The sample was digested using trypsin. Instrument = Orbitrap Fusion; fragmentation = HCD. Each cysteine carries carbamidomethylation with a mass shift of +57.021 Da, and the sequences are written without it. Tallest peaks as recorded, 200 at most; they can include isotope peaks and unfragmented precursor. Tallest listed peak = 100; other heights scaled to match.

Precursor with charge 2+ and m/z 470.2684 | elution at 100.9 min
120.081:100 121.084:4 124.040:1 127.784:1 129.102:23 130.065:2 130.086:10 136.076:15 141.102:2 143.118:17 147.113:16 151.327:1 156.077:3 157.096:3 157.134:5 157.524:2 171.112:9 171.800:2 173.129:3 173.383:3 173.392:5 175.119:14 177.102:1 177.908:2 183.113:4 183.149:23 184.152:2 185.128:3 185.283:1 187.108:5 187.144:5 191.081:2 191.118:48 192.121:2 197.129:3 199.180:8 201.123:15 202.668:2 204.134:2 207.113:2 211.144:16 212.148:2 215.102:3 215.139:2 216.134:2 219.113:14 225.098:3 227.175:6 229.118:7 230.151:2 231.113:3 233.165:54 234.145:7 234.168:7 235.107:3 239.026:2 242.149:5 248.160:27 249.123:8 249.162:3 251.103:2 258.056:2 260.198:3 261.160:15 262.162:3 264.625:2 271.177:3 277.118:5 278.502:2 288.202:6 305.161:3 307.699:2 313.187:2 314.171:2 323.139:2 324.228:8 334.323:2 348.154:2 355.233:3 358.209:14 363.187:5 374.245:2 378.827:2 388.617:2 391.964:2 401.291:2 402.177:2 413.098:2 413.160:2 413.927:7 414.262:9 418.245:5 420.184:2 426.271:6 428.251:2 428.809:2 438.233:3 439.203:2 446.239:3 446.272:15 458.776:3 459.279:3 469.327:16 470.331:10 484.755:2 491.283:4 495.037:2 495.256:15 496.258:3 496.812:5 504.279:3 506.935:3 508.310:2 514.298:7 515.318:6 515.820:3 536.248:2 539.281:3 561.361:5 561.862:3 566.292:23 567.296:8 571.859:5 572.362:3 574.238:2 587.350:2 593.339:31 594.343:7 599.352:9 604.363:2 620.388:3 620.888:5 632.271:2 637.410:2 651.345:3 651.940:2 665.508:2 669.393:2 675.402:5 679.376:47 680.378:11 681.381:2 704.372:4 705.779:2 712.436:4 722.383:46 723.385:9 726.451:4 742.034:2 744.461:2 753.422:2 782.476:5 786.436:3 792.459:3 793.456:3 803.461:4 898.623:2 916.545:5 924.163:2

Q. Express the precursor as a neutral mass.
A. 938.522 Da = 2 × (m/z − 1.00728).

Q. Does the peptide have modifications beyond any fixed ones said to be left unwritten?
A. No, nothing to report.

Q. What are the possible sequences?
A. FLLAGGFSK (firm, 99%)

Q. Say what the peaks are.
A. 147.113 y1, 234.145 y2, 438.233 y4, 495.256 y5, 566.292 y6, 679.376 y7, 792.459 y8, 261.160 b2, 374.245 b3, 129.102 y1-18, 130.086 y1-17, 216.134 y2-18, 233.165 a2, 242.149 internal LAG, 355.233 internal LLAG, 120.081 immonium F, 121.084 immonium F+i, 234.168 a2+i, 262.162 b2+i, 496.258 y5+i, 567.296 y6+i, 680.378 y7+i, 681.381 y7+2i, 793.456 y8+i

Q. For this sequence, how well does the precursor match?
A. The computed m/z is 470.2686; the error is therefore -0.3 ppm.